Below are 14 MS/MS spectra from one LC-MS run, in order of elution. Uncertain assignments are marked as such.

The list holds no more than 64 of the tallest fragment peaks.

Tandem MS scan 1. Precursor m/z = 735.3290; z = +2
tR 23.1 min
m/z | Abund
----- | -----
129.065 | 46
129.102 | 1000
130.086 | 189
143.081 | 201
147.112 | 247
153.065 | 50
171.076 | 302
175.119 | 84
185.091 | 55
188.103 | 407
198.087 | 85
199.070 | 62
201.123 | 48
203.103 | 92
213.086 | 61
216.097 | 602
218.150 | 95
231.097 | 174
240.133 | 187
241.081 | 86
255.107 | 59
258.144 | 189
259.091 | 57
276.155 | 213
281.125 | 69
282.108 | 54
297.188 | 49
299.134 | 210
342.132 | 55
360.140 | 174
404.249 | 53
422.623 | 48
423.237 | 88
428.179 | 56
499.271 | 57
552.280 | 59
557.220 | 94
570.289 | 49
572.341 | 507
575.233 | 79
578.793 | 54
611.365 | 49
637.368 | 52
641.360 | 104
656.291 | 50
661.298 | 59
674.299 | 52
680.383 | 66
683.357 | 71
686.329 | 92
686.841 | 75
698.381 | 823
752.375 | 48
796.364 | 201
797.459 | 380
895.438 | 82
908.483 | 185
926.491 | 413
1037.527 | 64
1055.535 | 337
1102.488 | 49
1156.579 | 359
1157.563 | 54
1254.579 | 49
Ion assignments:
147.11: y1
276.16: y2
404.25: y3
572.34: y5
796.36: y7
895.44: y8
1254.58: y11
216.10: b2
575.23: b5
674.30: b6
129.10: y1-H2O
130.09: y1-NH3
258.14: y2-H2O
641.36: y6-H3PO4
698.38: y7-H3PO4
797.46: y8-H3PO4
926.49: y9-H3PO4
1055.54: y10-H3PO4
1156.58: y11-H3PO4
578.79: y11-H3PO4²⁺
198.09: b2-H2O
199.07: b2-NH3
299.13: b3-H2O
428.18: b4-H2O
557.22: b5-H2O
656.29: b6-H2O
188.10: a2
686.33: prec-H3PO4²⁺
185.09: int TT-H2O
203.10: int TT
213.09: int TE-H2O
231.10: int TE
241.08: int EE-H2O
259.09: int EE
342.13: int TEE-H2O
360.14: int TEE
Putative peptide: NTTEEVGS(ph)PAKEK
Chance of being right: 0.99

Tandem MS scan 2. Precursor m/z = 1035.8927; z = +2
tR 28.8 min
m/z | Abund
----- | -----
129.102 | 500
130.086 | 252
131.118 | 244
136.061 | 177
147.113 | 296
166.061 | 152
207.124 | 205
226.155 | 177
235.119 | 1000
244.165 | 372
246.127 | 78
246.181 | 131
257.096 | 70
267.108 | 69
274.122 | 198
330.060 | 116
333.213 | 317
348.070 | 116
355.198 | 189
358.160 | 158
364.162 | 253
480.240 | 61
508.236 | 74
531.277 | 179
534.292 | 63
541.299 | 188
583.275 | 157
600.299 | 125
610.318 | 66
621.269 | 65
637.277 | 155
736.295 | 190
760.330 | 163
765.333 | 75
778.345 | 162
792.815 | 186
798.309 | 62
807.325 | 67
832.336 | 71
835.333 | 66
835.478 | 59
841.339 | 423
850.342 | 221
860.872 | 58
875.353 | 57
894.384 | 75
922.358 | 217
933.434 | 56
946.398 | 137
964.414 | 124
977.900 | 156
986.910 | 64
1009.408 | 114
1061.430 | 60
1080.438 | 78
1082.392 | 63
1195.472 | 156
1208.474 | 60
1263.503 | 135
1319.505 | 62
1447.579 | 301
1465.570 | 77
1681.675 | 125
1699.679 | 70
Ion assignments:
147.11: y1
246.18: y2
333.21: y3
274.12: b2
508.24: b4
637.28: b5
765.33: b6
894.38: b7
1009.41: b8
1080.44: b9
1195.47: b10
129.10: y1-H2O
130.09: y1-NH3
531.28: y5-H3PO4
778.35: y7-H3PO4
964.41: y9-H3PO4
1208.47: y11-H3PO4
1465.57: y13-H3PO4
1699.68: y15-H3PO4
850.34: y15-H3PO4²⁺
246.13: a2
480.24: a4
986.91: prec-H3PO4²⁺
364.16: int PHE
736.30: int PHEQED
Putative peptide: LC(cam)PHEQEDADC(cam)SS(ph)ESVK
Chance of being right: 0.70
Could also be: LC(cam)PHEQEDADC(cam)S(ph)SESVK (0.25)
The site of the modification is ambiguous.

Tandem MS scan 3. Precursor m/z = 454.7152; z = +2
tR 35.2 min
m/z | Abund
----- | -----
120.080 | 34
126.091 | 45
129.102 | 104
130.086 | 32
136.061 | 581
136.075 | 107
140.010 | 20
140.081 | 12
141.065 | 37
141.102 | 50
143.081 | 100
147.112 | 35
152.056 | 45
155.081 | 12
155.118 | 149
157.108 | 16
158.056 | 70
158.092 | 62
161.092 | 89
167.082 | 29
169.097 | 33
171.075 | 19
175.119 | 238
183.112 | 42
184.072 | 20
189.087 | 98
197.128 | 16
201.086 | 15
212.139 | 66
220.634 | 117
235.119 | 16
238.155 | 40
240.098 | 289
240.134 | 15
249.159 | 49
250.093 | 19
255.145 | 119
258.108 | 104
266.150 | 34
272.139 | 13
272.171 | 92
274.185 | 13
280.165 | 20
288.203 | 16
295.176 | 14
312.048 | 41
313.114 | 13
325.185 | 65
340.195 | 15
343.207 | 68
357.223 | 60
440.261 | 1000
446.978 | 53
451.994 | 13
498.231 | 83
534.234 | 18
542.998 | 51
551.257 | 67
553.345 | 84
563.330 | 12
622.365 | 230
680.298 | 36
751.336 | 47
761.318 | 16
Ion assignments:
175.12: y1
272.17: y2
343.21: y3
440.26: y4
220.63: y4²⁺
553.35: y5
189.09: b2
157.11: y1-H2O
158.09: y1-NH3
255.15: y2-NH3
622.37: y6-H3PO4
171.08: b2-H2O
258.11: b3-H3PO4
161.09: a2
141.10: int PA-CO
169.10: int PA
266.15: int PAP
Putative peptide: STS(ph)LPAPR
Chance of being right: 0.98

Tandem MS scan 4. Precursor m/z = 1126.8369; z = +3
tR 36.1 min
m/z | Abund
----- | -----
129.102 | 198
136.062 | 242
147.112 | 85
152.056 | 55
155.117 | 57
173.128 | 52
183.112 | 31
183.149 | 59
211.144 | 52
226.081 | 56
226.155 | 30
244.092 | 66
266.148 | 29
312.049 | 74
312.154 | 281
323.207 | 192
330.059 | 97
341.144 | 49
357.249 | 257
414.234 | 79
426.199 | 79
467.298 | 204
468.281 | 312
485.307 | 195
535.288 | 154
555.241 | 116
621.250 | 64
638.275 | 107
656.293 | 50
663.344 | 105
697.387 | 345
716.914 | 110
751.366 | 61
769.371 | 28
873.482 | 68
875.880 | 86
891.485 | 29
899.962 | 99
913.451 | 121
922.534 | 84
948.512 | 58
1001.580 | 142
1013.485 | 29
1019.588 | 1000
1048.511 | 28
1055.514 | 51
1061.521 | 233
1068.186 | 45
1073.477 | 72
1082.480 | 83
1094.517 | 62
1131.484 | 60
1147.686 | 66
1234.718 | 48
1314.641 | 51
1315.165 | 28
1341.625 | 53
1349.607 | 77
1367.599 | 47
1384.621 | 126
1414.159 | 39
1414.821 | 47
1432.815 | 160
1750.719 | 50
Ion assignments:
147.11: y1
357.25: y3
485.31: y4
697.39: y6
922.53: y8
1019.59: y9
1147.69: y10
1234.72: y11
1432.82: y13
716.91: y13²⁺
555.24: b9²⁺
129.10: y1-H2O
467.30: y4-H2O
468.28: y4-NH3
1001.58: y9-H2O
1414.82: y13-H2O
899.96: y16-H3PO4²⁺
1314.64: y23-H3PO4²⁺
183.11: b2-H3PO4
312.15: b3-H3PO4
426.20: b4-H3PO4
656.29: b6-H3PO4
769.37: b7-H3PO4
1384.62: b12-H3PO4
1131.48: b19-H3PO4²⁺
183.15: int PL-CO
211.14: int PL
226.08: int EN-H2O
226.16: int KP
244.09: int EN
323.21: int KPP
341.14: int PDQ
414.23: int PTSK
535.29: int PPKPD
663.34: int PPKPDQ
Putative peptide: S(ph)LENETLNKEEDC(cam)HS(ph)PTSKPPKPDQPLK
Chance of being right: 0.95

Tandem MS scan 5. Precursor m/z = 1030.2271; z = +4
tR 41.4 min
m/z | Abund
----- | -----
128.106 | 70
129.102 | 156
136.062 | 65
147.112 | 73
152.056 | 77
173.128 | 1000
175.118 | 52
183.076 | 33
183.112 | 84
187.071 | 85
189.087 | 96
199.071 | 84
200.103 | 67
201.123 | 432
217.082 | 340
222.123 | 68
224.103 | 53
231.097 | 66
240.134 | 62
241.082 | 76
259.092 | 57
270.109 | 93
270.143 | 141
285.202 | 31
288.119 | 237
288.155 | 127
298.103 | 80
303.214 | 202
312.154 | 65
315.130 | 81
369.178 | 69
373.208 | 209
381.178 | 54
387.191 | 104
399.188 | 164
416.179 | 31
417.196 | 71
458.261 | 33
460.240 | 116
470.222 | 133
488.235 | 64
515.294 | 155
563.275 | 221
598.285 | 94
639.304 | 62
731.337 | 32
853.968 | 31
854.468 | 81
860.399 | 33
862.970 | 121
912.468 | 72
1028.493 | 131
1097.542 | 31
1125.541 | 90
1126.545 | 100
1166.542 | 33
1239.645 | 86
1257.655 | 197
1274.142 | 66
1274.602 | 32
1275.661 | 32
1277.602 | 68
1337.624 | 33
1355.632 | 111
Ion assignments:
147.11: y1
303.21: y2
515.29: y4
1355.63: y11
201.12: b2
288.16: b3
417.20: b4
488.24: b5
129.10: y1-H2O
285.20: y2-H2O
1257.66: y11-H3PO4
1337.62: y11-H2O
862.97: y15-H3PO4²⁺
183.11: b2-H2O
270.14: b3-H2O
399.19: b4-H2O
470.22: b5-H2O
598.29: b6-H2O
173.13: a2
460.24: a5
189.09: int TS
199.07: int SE-H2O
200.10: int AQ
217.08: int SE
270.11: int SEA-H2O
288.12: int SEA
315.13: int AQD
416.18: int SEAQ
Putative peptide: SLSEAQDTSLQQSVSQNHSST(ph)PNKKPTFQLSS(ph)PDRK
Chance of being right: 0.15
Could also be: SLSEAQDTS(ph)LQQSVSQNHSSTPNKKPTFQLSS(ph)PDRK (0.10); SLSEAQDTSLQQS(ph)VSQNHSSTPNKKPTFQLSS(ph)PDRK (0.10); SLSEAQDTSLQQSVSQNHS(ph)STPNKKPTFQLSS(ph)PDRK (0.10)
The site of the modification is ambiguous.

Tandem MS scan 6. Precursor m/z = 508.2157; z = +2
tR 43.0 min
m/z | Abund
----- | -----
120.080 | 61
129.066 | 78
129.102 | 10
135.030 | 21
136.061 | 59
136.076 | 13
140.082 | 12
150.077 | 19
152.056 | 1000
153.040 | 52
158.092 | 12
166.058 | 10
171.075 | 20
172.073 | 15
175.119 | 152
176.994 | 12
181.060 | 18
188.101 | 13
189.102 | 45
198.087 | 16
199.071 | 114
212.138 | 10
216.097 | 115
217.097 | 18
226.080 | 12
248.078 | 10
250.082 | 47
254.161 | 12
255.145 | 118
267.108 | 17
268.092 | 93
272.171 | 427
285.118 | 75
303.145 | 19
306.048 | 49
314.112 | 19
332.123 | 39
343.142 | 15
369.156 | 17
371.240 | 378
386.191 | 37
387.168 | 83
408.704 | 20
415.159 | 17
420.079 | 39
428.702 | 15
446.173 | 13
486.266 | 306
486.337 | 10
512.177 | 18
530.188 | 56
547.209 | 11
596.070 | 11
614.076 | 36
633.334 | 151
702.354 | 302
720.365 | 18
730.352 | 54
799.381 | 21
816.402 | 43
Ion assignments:
175.12: y1
272.17: y2
371.24: y3
486.27: y4
633.33: y5
216.10: b2
158.09: y1-NH3
254.16: y2-H2O
255.15: y2-NH3
702.35: y6-H3PO4
816.40: y7-H3PO4
408.70: y7-H3PO4²⁺
198.09: b2-H2O
199.07: b2-NH3
285.12: b3-H3PO4
547.21: b5-H3PO4
188.10: a2
120.08: immonium F
Putative peptide: TNS(ph)FDVPR
Chance of being right: 0.99

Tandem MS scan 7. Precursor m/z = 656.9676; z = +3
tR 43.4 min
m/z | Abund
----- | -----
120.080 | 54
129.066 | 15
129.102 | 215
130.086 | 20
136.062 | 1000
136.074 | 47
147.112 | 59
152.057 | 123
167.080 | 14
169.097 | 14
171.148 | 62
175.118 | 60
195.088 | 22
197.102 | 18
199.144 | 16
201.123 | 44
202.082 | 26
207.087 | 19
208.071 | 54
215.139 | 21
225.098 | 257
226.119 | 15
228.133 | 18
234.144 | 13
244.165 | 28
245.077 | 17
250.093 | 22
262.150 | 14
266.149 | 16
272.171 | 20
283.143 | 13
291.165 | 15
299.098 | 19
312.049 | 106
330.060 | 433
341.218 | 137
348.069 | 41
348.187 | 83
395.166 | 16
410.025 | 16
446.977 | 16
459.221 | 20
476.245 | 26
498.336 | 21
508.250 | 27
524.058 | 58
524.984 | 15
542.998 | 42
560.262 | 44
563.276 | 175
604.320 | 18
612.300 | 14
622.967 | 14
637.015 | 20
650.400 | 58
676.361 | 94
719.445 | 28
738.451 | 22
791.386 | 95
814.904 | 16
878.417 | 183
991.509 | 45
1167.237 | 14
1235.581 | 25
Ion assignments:
147.11: y1
234.14: y2
291.17: y3
348.19: y4
476.25: y5
563.28: y6
676.36: y7
791.39: y8
878.42: y9
991.51: y10
1235.58: y12
225.10: b2
129.10: y1-H2O
130.09: y1-NH3
459.22: y5-NH3
207.09: b2-H2O
395.17: b4-H3PO4
508.25: b5-H3PO4
197.10: a2
202.08: int GGS
Putative peptide: SHTS(ph)LKDELSDISQGGSK
Chance of being right: 0.65
Could also be: SHT(ph)SLKDELSDISQGGSK (0.30)
The site of the modification is ambiguous.

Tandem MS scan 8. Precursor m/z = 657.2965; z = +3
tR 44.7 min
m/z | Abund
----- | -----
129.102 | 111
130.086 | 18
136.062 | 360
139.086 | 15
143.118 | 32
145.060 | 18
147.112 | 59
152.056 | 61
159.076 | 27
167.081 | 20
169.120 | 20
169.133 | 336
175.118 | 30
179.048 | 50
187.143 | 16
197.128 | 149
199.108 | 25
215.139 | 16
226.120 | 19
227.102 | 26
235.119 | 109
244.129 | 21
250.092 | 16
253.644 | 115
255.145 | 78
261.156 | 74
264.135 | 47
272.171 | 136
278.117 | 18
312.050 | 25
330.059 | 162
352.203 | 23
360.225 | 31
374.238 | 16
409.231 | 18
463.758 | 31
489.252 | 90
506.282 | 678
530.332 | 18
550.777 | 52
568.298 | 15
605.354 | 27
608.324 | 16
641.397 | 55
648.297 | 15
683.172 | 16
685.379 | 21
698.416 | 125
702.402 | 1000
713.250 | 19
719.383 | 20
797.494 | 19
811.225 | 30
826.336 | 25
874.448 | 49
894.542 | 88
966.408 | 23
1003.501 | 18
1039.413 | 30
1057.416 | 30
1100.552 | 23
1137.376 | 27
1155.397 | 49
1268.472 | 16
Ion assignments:
175.12: y1
272.17: y2
409.23: y3
506.28: y4
253.64: y4²⁺
605.35: y5
702.40: y6
683.17: b5
811.23: b6
1155.40: b10
1268.47: b11
255.15: y2-NH3
489.25: y4-NH3
685.38: y6-NH3
713.25: b6-H3PO4
826.34: b7-H3PO4
1057.42: b10-H3PO4
1137.38: b10-H2O
145.06: int SG
169.13: int PV-CO
197.13: int PV
235.12: int PH
Putative peptide: S(ph)C(cam)SMHQLSSGIPVPHPR
Chance of being right: 0.70
Could also be: SC(cam)S(ph)MHQLSSGIPVPHPR (0.30)
The site of the modification is ambiguous.

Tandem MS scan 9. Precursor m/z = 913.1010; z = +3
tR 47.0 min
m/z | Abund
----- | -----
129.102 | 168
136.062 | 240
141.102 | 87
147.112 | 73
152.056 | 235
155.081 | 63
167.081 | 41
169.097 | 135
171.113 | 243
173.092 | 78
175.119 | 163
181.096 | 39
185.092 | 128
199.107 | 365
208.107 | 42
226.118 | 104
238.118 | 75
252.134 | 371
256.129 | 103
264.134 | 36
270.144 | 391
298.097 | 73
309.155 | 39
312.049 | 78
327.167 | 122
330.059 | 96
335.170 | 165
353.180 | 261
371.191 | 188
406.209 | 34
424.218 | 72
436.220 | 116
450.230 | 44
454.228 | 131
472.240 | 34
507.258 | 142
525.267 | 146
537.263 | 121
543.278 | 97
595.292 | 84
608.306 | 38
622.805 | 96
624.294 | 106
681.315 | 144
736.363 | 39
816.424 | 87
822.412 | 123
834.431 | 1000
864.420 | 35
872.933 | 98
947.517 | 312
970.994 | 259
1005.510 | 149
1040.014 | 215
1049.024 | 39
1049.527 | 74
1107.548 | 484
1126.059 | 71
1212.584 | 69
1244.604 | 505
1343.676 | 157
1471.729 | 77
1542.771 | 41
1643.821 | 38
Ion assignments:
175.12: y1
450.23: y4
537.26: y5
624.29: y6
834.43: y8
947.52: y9
1107.55: y10
1244.60: y11
622.81: y11²⁺
1343.68: y12
1471.73: y13
736.36: y13²⁺
1542.77: y14
1643.82: y15
822.41: y15²⁺
872.93: y16²⁺
970.99: y18²⁺
199.11: b2
270.14: b3
371.19: b4
472.24: b5
543.28: b6
816.42: y8-H2O
864.42: y16-NH3²⁺
1005.51: y19-H3PO4²⁺
1049.02: y20-H3PO4²⁺
181.10: b2-H2O
252.13: b3-H2O
353.18: b4-H2O
454.23: b5-H2O
525.27: b6-H2O
171.11: a2
141.10: int PA-CO
155.08: int AT-H2O
169.10: int PA
173.09: int AT
298.10: int HC(cam)
1049.53: y20-H3PO4²⁺ M+1
Putative peptide: TPATTASS(ph)PVTTAQVHC(cam)LPLSSSSTR
Chance of being right: 0.98

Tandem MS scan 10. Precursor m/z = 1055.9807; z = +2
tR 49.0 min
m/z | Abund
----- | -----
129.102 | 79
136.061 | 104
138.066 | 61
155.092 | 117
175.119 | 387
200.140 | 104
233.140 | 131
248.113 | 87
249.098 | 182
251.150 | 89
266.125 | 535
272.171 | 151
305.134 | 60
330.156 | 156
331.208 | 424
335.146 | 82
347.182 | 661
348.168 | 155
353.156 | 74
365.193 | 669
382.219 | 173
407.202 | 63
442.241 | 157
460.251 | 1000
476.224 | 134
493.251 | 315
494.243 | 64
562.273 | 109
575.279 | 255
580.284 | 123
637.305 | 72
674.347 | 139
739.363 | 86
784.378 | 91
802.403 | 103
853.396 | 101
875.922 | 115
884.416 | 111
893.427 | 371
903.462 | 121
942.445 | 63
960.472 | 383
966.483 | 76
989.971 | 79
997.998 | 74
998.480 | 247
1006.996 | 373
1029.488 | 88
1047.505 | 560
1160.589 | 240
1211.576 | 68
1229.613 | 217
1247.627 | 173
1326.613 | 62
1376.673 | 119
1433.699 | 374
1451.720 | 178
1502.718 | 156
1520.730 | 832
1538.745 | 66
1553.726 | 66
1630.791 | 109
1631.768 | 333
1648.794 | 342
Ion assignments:
175.12: y1
331.21: y3
460.25: y4
575.28: y5
674.35: y6
802.40: y7
960.47: y9
1047.51: y10
1160.59: y11
365.19: b3
493.25: b4
580.28: b5
637.31: b6
784.38: b7
442.24: y4-H2O
1029.49: y10-H2O
1229.61: y12-H3PO4
1376.67: y13-H3PO4
1433.70: y14-H3PO4
1520.73: y15-H3PO4
1648.79: y16-H3PO4
893.43: y17-H3PO4²⁺
347.18: b3-H2O
348.17: b3-NH3
476.22: b4-NH3
562.27: b5-H2O
853.40: b8-H3PO4
966.48: b9-H3PO4
1211.58: b12-H3PO4
1553.73: b15-H3PO4
200.14: a2
1007.00: prec-H3PO4²⁺
251.15: int LH
266.13: int HQ
335.15: int HQS-H2O
353.16: int HQS
Putative peptide: NLHQSGFS(ph)LSGTQVDEGVR
Chance of being right: 0.99

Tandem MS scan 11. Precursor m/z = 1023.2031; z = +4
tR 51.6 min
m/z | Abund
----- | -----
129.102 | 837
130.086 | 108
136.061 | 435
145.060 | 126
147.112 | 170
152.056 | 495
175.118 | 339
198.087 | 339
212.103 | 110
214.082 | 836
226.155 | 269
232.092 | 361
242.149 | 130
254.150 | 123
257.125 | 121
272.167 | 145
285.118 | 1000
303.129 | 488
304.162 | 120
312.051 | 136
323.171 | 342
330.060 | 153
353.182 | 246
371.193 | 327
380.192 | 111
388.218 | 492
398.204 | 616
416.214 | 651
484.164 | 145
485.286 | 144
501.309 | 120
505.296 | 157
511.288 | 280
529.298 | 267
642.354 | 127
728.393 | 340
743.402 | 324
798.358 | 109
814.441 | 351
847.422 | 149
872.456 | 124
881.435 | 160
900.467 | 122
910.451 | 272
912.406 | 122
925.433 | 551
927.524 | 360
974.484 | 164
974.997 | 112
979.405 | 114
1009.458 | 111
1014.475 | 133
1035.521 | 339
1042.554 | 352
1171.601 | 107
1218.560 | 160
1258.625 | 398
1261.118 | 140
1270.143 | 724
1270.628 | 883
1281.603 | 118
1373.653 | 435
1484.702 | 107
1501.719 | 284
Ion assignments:
147.11: y1
505.30: y5
642.35: y6
743.40: y7
814.44: y8
927.52: y9
1042.55: y10
1171.60: y11
1258.63: y12
1373.65: y13
1501.72: y14
1035.52: y19²⁺
1270.14: y23²⁺
145.06: b2
232.09: b3
303.13: b4
416.21: b5
529.30: b6
872.46: b9
129.10: y1-H2O
130.09: y1-NH3
1484.70: y14-NH3
1261.12: y23-H2O²⁺
214.08: b3-H2O
285.12: b4-H2O
398.20: b5-H2O
511.29: b6-H2O
388.22: a5
226.16: int PK
242.15: int LQ
Putative peptide: SGSALLQSQS(ph)S(ph)TEDPKDEPTELKQDSEDLATHSSALK
Chance of being right: 0.25
Could also be: SGSALLQS(ph)QS(ph)STEDPKDEPTELKQDSEDLATHSSALK (0.15); SGSALLQS(ph)QSS(ph)TEDPKDEPTELKQDSEDLATHSSALK (0.15); SGSALLQSQSS(ph)T(ph)EDPKDEPTELKQDSEDLATHSSALK (0.15)
The site of the modification is ambiguous.

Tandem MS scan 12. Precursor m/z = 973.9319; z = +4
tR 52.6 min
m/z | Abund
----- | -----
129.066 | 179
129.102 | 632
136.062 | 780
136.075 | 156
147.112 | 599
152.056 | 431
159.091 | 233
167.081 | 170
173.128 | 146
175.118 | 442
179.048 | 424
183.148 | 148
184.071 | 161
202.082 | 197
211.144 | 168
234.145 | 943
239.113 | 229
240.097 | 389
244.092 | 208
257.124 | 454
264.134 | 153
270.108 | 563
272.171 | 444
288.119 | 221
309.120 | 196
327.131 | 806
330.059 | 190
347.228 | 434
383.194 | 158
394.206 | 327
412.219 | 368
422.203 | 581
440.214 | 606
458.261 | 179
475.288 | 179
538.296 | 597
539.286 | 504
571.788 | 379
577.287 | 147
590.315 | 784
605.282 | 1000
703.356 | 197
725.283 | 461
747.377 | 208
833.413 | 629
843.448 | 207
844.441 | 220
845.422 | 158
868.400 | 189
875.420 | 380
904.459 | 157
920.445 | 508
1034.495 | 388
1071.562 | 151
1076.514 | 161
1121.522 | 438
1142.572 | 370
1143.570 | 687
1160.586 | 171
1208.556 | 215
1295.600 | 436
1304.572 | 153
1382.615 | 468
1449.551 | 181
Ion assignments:
147.11: y1
234.15: y2
347.23: y3
475.29: y4
590.32: y5
833.41: y7
920.45: y8
1034.50: y9
1121.52: y10
1208.56: y11
1295.60: y12
1382.62: y13
257.12: b2
1160.59: b11
129.10: y1-H2O
458.26: y4-NH3
239.11: b2-H2O
240.10: b2-NH3
327.13: b3-NH3
440.21: b4-NH3
538.30: b5-H2O
539.29: b5-NH3
843.45: b8-H2O
844.44: b8-NH3
1142.57: b11-H2O
1143.57: b11-NH3
571.79: b11-H2O²⁺
184.07: int SN-H2O
202.08: int SN
244.09: int DQ
605.28: int PAHPMA
159.09: immonium W
Putative peptide: QQSLVPAHPMAPPS(ph)PSTTSSNNNSSSSSNSGWDQLSK
Chance of being right: 0.55
Could also be: QQSLVPAHPMAPPSPS(ph)TTSSNNNSSSSSNSGWDQLSK (0.10); QQSLVPAHPMAPPSPSTTS(ph)SNNNSSSSSNSGWDQLSK (0.05); QQSLVPAHPMAPPSPSTTSS(ph)NNNSSSSSNSGWDQLSK (0.05)
The site of the modification is ambiguous.

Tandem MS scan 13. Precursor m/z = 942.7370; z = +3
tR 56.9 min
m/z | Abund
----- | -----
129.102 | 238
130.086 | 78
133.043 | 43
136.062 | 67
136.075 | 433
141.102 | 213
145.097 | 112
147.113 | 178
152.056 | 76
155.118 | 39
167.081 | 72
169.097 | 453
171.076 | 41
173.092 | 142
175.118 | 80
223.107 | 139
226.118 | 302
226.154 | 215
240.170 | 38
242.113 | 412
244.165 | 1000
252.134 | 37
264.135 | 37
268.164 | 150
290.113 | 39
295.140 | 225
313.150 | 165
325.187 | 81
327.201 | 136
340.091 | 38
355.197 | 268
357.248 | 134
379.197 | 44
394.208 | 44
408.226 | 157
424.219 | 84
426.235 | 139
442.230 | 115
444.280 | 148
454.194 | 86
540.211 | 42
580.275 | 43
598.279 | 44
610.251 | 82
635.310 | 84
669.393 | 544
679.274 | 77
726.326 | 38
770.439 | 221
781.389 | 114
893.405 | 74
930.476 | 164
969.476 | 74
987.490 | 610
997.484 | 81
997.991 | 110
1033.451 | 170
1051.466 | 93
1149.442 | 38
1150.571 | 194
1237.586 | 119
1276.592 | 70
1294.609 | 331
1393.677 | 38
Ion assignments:
147.11: y1
244.17: y2
357.25: y3
444.28: y4
669.39: y6
770.44: y7
930.48: y8
987.49: y9
1237.59: y11
1294.61: y12
1393.68: y13
781.39: y15²⁺
173.09: b2
340.09: b3
540.21: b5
129.10: y1-H2O
130.09: y1-NH3
226.15: y2-H2O
969.48: y9-H2O
1276.59: y12-H2O
242.11: b3-H3PO4
355.20: b4-H3PO4
442.23: b5-H3PO4
145.10: a2
141.10: int PA-CO
169.10: int PA
226.12: int PQ
268.16: int PAV
295.14: int PQS-H2O
313.15: int PQS
325.19: int PAVG
426.24: int PQSL
133.04: immonium C(cam)
136.08: immonium Y
Putative peptide: TAS(ph)ISSS(ph)PSEGTPAVGSYGC(cam)TPQSLPK
Chance of being right: 0.45
Could also be: TAS(ph)ISSSPSEGT(ph)PAVGSYGC(cam)TPQSLPK (0.20); TAS(ph)ISS(ph)SPSEGTPAVGSYGC(cam)TPQSLPK (0.10); TAS(ph)ISSSPS(ph)EGTPAVGSYGC(cam)TPQSLPK (0.05)
The site of the modification is ambiguous.

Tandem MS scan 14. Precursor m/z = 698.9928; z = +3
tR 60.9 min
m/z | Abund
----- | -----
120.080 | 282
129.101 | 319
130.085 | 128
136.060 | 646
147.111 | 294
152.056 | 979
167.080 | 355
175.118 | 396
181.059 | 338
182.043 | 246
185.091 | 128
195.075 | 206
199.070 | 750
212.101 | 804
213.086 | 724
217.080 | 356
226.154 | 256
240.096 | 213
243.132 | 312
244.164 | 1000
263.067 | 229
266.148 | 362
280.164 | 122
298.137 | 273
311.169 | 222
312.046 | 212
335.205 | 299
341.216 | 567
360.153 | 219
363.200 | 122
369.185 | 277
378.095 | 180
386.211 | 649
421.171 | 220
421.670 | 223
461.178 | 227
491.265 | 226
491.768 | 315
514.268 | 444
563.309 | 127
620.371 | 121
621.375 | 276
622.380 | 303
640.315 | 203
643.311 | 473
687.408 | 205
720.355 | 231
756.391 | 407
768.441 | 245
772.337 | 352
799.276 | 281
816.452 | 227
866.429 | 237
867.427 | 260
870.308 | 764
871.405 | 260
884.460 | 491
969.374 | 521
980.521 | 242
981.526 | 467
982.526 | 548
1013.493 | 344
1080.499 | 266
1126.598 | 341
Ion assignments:
175.12: y1
386.21: y3
514.27: y4
643.31: y5
756.39: y6
884.46: y7
1013.49: y8
799.28: b7
870.31: b8
969.37: b9
369.19: y3-NH3
866.43: y7-H2O
867.43: y7-NH3
772.34: b8-H3PO4
871.41: b9-H3PO4
341.22: int GAVL
Putative peptide: RASS(ph)EMGAVLEQLEQPNR
Chance of being right: 0.60
Could also be: RAS(ph)SEMGAVLEQLEQPNR (0.35)
The site of the modification is ambiguous.

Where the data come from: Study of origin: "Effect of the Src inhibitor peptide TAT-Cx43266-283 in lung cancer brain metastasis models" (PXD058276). The sample analysed here came from Mus musculus. The study tests whether the Src inhibitor peptide TAT-Cx43266-283 acts against lung cancer brain metastasis, using cancer stem cells from the murine LLC lung cancer line in vitro and as intracranial implants in immunocompetent mice. Phosphoproteomics of cells or brain tumour tissue was used to find signalling pathways changed by the peptide. The sample: extract: phosphopeptides (titanium dioxide enrichment). Digestion was done with trypsin. Instrument = Q Exactive.